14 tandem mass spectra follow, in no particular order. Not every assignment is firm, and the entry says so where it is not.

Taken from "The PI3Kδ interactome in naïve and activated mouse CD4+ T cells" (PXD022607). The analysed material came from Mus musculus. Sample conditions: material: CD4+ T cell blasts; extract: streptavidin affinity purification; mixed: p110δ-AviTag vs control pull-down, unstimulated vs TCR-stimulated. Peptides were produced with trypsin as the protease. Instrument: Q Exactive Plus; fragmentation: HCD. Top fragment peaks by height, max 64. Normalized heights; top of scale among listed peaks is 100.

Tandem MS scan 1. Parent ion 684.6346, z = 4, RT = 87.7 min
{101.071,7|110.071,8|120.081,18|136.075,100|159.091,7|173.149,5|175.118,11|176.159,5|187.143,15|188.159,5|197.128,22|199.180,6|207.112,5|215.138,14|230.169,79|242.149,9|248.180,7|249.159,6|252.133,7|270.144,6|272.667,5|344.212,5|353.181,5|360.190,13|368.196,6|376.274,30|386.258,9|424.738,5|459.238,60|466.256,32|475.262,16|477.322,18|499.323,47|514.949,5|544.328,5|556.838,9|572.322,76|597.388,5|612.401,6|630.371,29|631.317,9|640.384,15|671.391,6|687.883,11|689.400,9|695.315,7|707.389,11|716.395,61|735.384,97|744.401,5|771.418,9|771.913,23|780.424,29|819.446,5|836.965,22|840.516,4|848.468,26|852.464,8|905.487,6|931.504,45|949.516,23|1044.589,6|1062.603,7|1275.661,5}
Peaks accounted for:
| m/z | ion |
|---|---|
| 376.274 | y1+ +K[TMT6plex] |
| 477.322 | y2+ +T |
| 640.384 | y3+ +Y |
| 499.323 | y4++ +K[TMT6plex] |
| 556.838 | y5++ +D |
| 630.371 | y6++ +F |
| 687.883 | y7++ +D |
| 716.395 | y8++ +G |
| 780.424 | y9++ +Q |
| 836.965 | y10++ +L |
| 344.212 | b1+ +[TMT6plex]-N |
| 459.238 | b2+ +D |
| 572.322 | b3+ +I |
| 735.384 | b4+ +Y |
| 848.468 | b5+ +I |
| 949.516 | b6+ +T |
| 1062.603 | b7+ +L |
| 707.389 | y8-H2O++ |
| 771.418 | y9-H2O++ |
| 771.913 | y9-NH3++ |
| 931.504 | b6-H2O+ |
| 1044.589 | b7-H2O+ |
| 544.328 | a3+ |
| 187.143 | internal-IT-CO |
| 197.128 | internal-IT-H2O |
| 215.138 | internal-IT |
| 242.149 | internal-LQ |
| 101.071 | immonium Q |
| 120.081 | immonium F |
| 136.075 | immonium Y |
| 230.169 | whole tag |
Candidate sequences:
  [TMT6plex]-NDIYITLLQGDFDK[TMT6plex]YTK[TMT6plex] via the M+1 peak, probability 0.99

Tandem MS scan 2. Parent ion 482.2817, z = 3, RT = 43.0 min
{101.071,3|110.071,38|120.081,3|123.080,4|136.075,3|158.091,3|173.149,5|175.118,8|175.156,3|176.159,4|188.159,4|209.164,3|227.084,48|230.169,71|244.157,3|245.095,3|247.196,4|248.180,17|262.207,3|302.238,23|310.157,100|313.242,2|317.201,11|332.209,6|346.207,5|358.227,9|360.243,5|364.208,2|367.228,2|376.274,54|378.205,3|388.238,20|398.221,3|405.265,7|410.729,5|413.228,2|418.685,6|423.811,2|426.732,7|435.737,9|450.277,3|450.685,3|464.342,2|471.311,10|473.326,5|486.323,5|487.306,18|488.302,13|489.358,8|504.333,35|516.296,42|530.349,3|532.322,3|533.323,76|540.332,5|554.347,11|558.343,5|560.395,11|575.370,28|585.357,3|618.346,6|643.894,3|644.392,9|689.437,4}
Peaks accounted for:
| m/z | ion |
|---|---|
| 376.274 | y1+ +K[TMT6plex] |
| 489.358 | y2+ +L |
| 560.395 | y3+ +A |
| 689.437 | y4+ +E |
| 358.227 | b1+ +[TMT6plex]-Q |
| 471.311 | b2+ +L |
| 618.346 | b3+ +M[Oxidation] |
| 378.205 | b4++ +H |
| 554.347 | b3-CH4SO+ |
| 101.071 | immonium Q |
| 110.071 | immonium H |
| 230.169 | whole tag |
Candidate sequences:
  [TMT6plex]-QLM[Oxidation]HEALK[TMT6plex] via the M+1 peak, probability 0.99

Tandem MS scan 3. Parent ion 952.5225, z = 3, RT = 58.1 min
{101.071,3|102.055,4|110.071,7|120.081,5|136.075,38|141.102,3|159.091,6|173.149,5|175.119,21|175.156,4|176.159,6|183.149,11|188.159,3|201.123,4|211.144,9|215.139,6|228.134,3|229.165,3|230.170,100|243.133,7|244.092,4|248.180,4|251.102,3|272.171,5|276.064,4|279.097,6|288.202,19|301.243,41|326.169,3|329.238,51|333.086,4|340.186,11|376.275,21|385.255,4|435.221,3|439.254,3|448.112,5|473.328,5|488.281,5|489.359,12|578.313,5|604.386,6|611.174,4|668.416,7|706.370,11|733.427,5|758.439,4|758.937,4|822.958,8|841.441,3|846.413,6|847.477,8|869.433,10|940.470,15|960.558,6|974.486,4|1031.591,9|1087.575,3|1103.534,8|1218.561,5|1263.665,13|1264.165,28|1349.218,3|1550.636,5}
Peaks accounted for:
| m/z | ion |
|---|---|
| 175.119 | y1+ +R |
| 288.202 | y2+ +L |
| 488.281 | y4+ +AE |
| 974.486 | y8+ |
| 1087.575 | y9+ +L |
| 758.439 | y11++ +AK[TMT6plex] |
| 822.958 | y12++ +E |
| 1263.665 | y20++ |
| 329.238 | b1+ +[TMT6plex]-V |
| 668.416 | b4+ +PLE |
| 301.243 | a1+ |
| 340.186 | internal-PLE |
| 439.254 | internal-PLEV |
| 101.071 | immonium Q |
| 102.055 | immonium E |
| 230.170 | whole tag |
| 758.937 | y11++ M+1 |
| 1264.165 | y20++ M+1 |
Candidate sequences:
  [TMT6plex]-VPLEVQEADEAK[TMT6plex]LQQTEAELR via the M+1 peak, probability 0.75
  something unlisted, probability 0.25

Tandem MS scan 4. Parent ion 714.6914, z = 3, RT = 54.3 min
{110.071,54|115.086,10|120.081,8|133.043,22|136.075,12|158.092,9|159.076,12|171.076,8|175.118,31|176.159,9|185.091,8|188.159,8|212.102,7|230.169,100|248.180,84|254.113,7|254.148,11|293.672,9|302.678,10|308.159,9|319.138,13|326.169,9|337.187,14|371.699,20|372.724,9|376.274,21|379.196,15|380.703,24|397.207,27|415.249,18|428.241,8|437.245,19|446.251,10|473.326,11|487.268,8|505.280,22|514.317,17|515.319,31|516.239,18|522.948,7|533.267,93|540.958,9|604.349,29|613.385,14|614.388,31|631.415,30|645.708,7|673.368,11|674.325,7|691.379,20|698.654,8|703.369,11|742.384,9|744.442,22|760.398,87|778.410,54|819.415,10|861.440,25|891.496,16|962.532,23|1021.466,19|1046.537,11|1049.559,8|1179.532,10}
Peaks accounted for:
| m/z | ion |
|---|---|
| 175.118 | y1+ +R |
| 533.267 | y5+ |
| 703.369 | y7+ +GI |
| 760.398 | y8+ +G |
| 380.703 | y8++ |
| 861.440 | y9+ +T |
| 1021.466 | y10+ +C[Carbamidomethyl] |
| 1179.532 | y12+ +SA |
| 505.280 | b3+ +[TMT6plex]-TSS |
| 604.349 | b4+ +V |
| 691.379 | b5+ +S |
| 778.410 | b6+ +S |
| 891.496 | b7+ +L |
| 962.532 | b8+ +A |
| 1049.559 | b9+ +S |
| 158.092 | y1-NH3+ |
| 516.239 | y5-NH3+ |
| 742.384 | y8-H2O+ |
| 371.699 | y8-H2O++ |
| 487.268 | b3-H2O+ |
| 673.368 | b5-H2O+ |
| 159.076 | internal-AS |
| 185.091 | internal-PS |
| 133.043 | immonium C(cam) |
| 230.169 | whole tag |
Candidate sequences:
  [TMT6plex]-TSSVSSLASAC[Carbamidomethyl]TGGIPSSSR via the M+1 peak, probability 0.99

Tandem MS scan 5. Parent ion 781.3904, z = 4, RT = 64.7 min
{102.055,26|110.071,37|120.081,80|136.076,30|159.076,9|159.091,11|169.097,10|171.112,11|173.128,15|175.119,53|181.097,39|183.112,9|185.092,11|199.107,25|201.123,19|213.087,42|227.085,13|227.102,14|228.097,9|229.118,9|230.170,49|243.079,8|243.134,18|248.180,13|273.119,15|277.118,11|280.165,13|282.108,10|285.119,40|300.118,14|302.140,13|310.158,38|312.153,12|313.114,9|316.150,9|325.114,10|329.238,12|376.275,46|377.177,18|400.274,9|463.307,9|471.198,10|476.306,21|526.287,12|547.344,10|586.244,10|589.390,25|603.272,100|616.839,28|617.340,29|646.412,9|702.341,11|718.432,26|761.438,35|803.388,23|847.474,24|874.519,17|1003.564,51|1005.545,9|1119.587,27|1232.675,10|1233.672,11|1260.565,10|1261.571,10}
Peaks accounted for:
| m/z | ion |
|---|---|
| 175.119 | y1+ +R |
| 377.177 | y3+ +SD |
| 603.272 | y5+ +PE |
| 302.140 | y5++ |
| 702.341 | y6+ +V |
| 803.388 | y7+ +T |
| 1260.565 | y12+ |
| 329.238 | b1+ +[TMT6plex]-V |
| 476.306 | b2+ +F |
| 589.390 | b3+ +I |
| 718.432 | b4+ +E |
| 847.474 | b5+ +E |
| 1005.545 | b7+ +TG |
| 1119.587 | b8+ +N |
| 1232.675 | b9+ +L |
| 273.119 | y2-NH3+ |
| 586.244 | y5-NH3+ |
| 282.108 | internal-PDS-H2O |
| 300.118 | internal-PDS |
| 316.150 | internal-TVD |
| 102.055 | immonium E |
| 120.081 | immonium F |
| 230.170 | whole tag |
| 1233.672 | b9+ M+1 |
| 1261.571 | y12+ M+1 |
Candidate sequences:
  [TMT6plex]-VFIEETGNLIETVDAPDSSATVPESDR via the M+2 peak, probability 0.99

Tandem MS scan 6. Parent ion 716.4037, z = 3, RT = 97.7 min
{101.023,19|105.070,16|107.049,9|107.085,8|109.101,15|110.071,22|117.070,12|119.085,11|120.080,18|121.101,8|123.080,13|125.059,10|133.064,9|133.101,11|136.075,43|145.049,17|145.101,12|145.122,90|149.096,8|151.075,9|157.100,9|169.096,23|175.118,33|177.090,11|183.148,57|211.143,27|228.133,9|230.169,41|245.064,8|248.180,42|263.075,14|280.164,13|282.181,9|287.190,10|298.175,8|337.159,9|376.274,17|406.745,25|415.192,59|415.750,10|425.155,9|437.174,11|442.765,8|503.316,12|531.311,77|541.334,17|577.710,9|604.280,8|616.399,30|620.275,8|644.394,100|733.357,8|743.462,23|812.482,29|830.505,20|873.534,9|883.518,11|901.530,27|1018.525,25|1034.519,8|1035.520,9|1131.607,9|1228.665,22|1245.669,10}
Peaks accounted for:
| m/z | ion |
|---|---|
| 175.118 | y1+ +R |
| 604.280 | y4+ +NWE |
| 1018.525 | y8+ |
| 1131.607 | y9+ +L |
| 1228.665 | y10+ +P |
| 287.190 | b1+ +[TMT6plex]-G |
| 136.075 | immonium Y |
| 230.169 | whole tag |
Candidate sequences:
  [TMT6plex]-GPYLVSAPLSTIINWER via the M+2 peak, probability 0.50
  something unlisted, probability 0.50

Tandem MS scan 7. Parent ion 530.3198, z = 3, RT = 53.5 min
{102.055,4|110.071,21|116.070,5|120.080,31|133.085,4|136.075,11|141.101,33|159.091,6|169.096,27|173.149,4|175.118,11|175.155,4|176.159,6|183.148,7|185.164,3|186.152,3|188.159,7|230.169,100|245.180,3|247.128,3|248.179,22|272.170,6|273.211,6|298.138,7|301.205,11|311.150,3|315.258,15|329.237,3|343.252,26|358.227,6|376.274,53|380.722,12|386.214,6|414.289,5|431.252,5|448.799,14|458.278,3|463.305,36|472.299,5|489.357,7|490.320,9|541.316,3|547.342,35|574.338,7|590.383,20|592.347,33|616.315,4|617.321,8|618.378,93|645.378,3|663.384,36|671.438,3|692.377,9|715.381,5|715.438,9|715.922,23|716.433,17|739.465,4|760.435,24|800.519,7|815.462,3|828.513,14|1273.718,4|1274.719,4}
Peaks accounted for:
| m/z | ion |
|---|---|
| 376.274 | y1+ +K[TMT6plex] |
| 463.305 | y2+ +S |
| 592.347 | y3+ +E |
| 663.384 | y4+ +A |
| 760.435 | y5+ +P |
| 380.722 | y5++ |
| 343.252 | b1+ +[TMT6plex]-I |
| 490.320 | b2+ +F |
| 547.342 | b3+ +G |
| 618.378 | b4+ +A |
| 828.513 | b6+ +PL |
| 574.338 | y3-H2O+ |
| 645.378 | y4-H2O+ |
| 315.258 | a1+ |
| 590.383 | a4+ |
| 800.519 | a6+ |
| 141.101 | internal-AP-CO |
| 169.096 | internal-AP |
| 298.138 | internal-PAE |
| 102.055 | immonium E |
| 120.080 | immonium F |
| 230.169 | whole tag |
Candidate sequences:
  [TMT6plex]-IFGAPLPAESK[TMT6plex] via the M+1 peak, probability 0.99

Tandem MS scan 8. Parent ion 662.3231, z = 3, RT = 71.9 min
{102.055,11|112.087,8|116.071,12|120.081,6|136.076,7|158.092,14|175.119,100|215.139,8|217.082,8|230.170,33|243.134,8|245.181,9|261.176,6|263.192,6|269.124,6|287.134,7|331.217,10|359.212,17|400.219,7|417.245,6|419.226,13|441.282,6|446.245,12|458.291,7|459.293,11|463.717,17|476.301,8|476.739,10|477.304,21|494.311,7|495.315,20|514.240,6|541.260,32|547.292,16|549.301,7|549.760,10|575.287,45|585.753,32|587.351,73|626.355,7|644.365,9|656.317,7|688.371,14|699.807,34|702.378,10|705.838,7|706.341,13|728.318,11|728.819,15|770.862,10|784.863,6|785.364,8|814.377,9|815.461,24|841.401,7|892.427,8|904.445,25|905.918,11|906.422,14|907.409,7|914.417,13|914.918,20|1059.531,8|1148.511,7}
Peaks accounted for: none made
Candidate sequences: no confident match

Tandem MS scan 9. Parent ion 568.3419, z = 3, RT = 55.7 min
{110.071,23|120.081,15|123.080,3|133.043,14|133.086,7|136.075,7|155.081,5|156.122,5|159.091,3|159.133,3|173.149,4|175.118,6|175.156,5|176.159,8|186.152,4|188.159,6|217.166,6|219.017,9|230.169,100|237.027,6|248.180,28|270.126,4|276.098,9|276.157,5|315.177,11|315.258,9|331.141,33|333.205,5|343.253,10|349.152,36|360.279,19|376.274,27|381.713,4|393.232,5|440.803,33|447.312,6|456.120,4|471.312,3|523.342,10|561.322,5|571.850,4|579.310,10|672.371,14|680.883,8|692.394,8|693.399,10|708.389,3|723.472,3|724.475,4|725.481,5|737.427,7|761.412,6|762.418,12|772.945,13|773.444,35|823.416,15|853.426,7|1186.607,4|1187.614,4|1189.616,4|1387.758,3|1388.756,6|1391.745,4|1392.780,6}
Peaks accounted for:
| m/z | ion |
|---|---|
| 376.274 | y1+ +K[TMT6plex] |
| 523.342 | y2+ +F |
| 440.803 | y3++ +K[TMT6plex] |
| 571.850 | y5++ +FD |
| 680.883 | y6++ +W[Dioxidation] |
| 343.253 | b1+ +[TMT6plex]-I |
| 561.322 | b2+ +W[Dioxidation] |
| 708.389 | b3+ +F |
| 823.416 | b4+ +D |
| 672.371 | y6-NH3++ |
| 315.258 | a1+ |
| 120.081 | immonium F |
| 159.091 | immonium W |
| 230.169 | whole tag |
Candidate sequences:
  [TMT6plex]-IW[Dioxidation]FDK[TMT6plex]FK[TMT6plex], probability 0.90

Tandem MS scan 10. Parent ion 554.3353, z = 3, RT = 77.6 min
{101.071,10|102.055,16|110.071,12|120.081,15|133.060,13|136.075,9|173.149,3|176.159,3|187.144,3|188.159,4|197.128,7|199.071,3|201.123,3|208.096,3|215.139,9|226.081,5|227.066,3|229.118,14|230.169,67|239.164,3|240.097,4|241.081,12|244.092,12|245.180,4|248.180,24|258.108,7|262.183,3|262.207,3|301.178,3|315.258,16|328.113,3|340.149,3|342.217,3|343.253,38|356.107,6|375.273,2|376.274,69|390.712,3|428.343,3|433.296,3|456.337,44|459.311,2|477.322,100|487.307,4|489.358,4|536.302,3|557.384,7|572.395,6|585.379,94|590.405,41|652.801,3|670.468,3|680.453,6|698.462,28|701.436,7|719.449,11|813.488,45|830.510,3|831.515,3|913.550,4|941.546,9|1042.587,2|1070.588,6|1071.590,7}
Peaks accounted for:
| m/z | ion |
|---|---|
| 376.274 | y1+ +K[TMT6plex] |
| 477.322 | y2+ +T |
| 239.164 | y2++ |
| 590.405 | y3+ +L |
| 719.449 | y4+ +E |
| 343.253 | b1+ +[TMT6plex]-I |
| 456.337 | b2+ +L |
| 585.379 | b3+ +E |
| 698.462 | b4+ +L |
| 813.488 | b5+ +D |
| 941.546 | b6+ +Q |
| 1070.588 | b7+ +E |
| 459.311 | y2-H2O+ |
| 572.395 | y3-H2O+ |
| 701.436 | y4-H2O+ |
| 680.453 | b4-H2O+ |
| 315.258 | a1+ |
| 428.343 | a2+ |
| 557.384 | a3+ |
| 670.468 | a4+ |
| 913.550 | a6+ |
| 1042.587 | a7+ |
| 187.144 | internal-LT-CO |
| 197.128 | internal-LT-H2O |
| 201.123 | internal-LD-CO |
| 215.139 | internal-LT |
| 229.118 | internal-LD |
| 240.097 | internal-QE-H2O |
| 244.092 | internal-DQ |
| 258.108 | internal-QE |
| 101.071 | immonium Q |
| 102.055 | immonium E |
| 230.169 | whole tag |
| 1071.590 | b7+ M+1 |
Candidate sequences:
  [TMT6plex]-ILELDQELTK[TMT6plex] via the M+1 peak, probability 0.99

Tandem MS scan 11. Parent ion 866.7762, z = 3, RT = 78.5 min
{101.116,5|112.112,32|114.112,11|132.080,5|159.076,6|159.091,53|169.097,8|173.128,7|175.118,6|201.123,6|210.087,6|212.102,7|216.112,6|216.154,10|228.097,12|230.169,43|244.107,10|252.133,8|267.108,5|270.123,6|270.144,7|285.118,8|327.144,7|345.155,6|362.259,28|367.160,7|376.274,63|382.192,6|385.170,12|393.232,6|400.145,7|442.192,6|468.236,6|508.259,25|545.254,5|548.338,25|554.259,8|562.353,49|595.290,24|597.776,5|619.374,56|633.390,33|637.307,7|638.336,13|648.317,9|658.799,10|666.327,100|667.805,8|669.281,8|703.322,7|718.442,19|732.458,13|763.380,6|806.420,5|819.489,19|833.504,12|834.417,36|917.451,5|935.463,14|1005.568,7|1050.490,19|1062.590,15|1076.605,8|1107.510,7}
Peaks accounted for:
| m/z | ion |
|---|---|
| 376.274 | y1+ +K[TMT6plex] |
| 562.353 | y2+ +W |
| 619.374 | y3+ +G |
| 718.442 | y4+ +V |
| 819.489 | y5+ +T |
| 1005.568 | y6+ +W |
| 1062.590 | y7+ +G |
| 393.232 | b1+ +[TMT6plex]-Y |
| 508.259 | b2+ +D |
| 595.290 | b3+ +S |
| 666.327 | b4+ +A |
| 763.380 | b5+ +P |
| 834.417 | b6+ +A |
| 935.463 | b7+ +T |
| 1050.490 | b8+ +D |
| 1107.510 | b9+ +G |
| 648.317 | b4-H2O+ |
| 917.451 | b7-H2O+ |
| 638.336 | a4+ |
| 806.420 | a6+ |
| 159.076 | internal-SA |
| 169.097 | internal-AP |
| 173.128 | internal-TV-CO |
| 201.123 | internal-TV |
| 216.112 | internal-GW-CO |
| 244.107 | internal-GW |
| 252.133 | internal-PAT-H2O |
| 270.144 | internal-PAT |
| 327.144 | internal-GWT-H2O |
| 345.155 | internal-GWT |
| 385.170 | internal-PATD |
| 442.192 | internal-PATDG |
| 159.091 | immonium W |
| 230.169 | whole tag |
Candidate sequences:
  [TMT6plex]-YDSAPATDGSGTALGWTVGWK[TMT6plex], probability 0.75
  something unlisted, probability 0.25

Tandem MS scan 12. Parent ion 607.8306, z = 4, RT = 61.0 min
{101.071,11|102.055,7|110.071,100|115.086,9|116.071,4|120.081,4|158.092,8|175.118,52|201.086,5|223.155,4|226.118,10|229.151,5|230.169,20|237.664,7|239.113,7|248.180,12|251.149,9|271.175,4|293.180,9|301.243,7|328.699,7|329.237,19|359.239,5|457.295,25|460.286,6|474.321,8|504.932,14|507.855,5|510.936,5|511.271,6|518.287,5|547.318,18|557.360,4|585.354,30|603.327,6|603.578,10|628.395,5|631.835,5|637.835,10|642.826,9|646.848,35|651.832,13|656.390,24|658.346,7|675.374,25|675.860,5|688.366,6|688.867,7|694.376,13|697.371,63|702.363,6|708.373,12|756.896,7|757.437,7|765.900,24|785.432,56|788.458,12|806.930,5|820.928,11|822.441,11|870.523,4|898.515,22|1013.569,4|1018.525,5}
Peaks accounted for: none made
Candidate sequences: none found

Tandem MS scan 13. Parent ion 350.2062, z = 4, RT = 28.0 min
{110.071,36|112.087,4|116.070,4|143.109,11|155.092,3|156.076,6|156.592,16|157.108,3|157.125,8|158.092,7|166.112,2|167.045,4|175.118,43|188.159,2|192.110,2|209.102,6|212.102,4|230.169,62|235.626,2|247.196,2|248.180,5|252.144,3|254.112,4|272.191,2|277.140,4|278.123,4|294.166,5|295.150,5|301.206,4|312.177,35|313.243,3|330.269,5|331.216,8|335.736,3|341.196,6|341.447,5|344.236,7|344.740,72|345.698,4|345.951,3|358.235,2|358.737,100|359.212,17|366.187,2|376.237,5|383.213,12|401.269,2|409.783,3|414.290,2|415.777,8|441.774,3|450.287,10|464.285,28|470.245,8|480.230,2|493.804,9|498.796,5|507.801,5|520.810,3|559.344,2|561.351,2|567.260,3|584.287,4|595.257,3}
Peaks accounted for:
| m/z | ion |
|---|---|
| 175.118 | y1+ +R |
| 312.177 | y2+ +H |
| 156.592 | y2++ |
| 383.213 | y3+ +A |
| 192.110 | y3++ |
| 470.245 | y4+ +S |
| 235.626 | y4++ |
| 584.287 | y5+ +N |
| 359.212 | b1+ +[TMT6plex]-E |
| 358.737 | b2++ +K[TMT6plex] |
| 464.285 | b4++ +PN |
| 507.801 | b5++ +S |
| 157.108 | y1-H2O+ |
| 158.092 | y1-NH3+ |
| 294.166 | y2-H2O+ |
| 295.150 | y2-NH3+ |
| 366.187 | y3-NH3+ |
| 567.260 | y5-NH3+ |
| 498.796 | b5-H2O++ |
| 331.216 | a1+ |
| 345.698 | precursor-NH3++++ |
| 209.102 | internal-AH |
| 212.102 | internal-PN |
| 110.071 | immonium H |
| 112.087 | immonium R-NH3 |
| 230.169 | whole tag |
| 345.951 | precursor-NH3++++ M+1 |
Candidate sequences:
  [TMT6plex]-EK[TMT6plex]PNSAHR via the M+1 peak, probability 0.99

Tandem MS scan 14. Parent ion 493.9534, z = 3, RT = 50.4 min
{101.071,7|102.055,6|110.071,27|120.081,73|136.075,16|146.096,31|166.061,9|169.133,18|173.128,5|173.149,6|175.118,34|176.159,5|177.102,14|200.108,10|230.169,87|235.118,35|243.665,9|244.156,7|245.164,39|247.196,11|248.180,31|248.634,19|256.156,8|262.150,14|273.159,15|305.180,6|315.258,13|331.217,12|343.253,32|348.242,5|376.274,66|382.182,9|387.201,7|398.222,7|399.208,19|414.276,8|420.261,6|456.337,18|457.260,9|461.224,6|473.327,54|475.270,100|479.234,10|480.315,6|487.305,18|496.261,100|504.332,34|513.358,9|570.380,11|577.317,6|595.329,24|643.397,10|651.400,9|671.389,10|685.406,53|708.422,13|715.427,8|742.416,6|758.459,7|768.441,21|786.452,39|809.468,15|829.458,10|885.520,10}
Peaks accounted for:
| m/z | ion |
|---|---|
| 175.118 | y1+ +R |
| 262.150 | y2+ +S |
| 399.208 | y3+ +H |
| 200.108 | y3++ |
| 496.261 | y4+ +P |
| 248.634 | y4++ |
| 595.329 | y5+ +V |
| 398.222 | y7++ +TV |
| 343.253 | b1+ +[TMT6plex]-I |
| 456.337 | b2+ +I |
| 513.358 | b3+ +G |
| 570.380 | b4+ +G |
| 685.406 | b5+ +D |
| 786.452 | b6+ +T |
| 885.520 | b7+ +V |
| 382.182 | y3-NH3+ |
| 479.234 | y4-NH3+ |
| 577.317 | y5-H2O+ |
| 768.441 | b6-H2O+ |
| 315.258 | a1+ |
| 758.459 | a6+ |
| 110.071 | immonium H |
| 230.169 | whole tag |
Candidate sequences:
  [TMT6plex]-IIGGDTVVPHSR, probability 0.99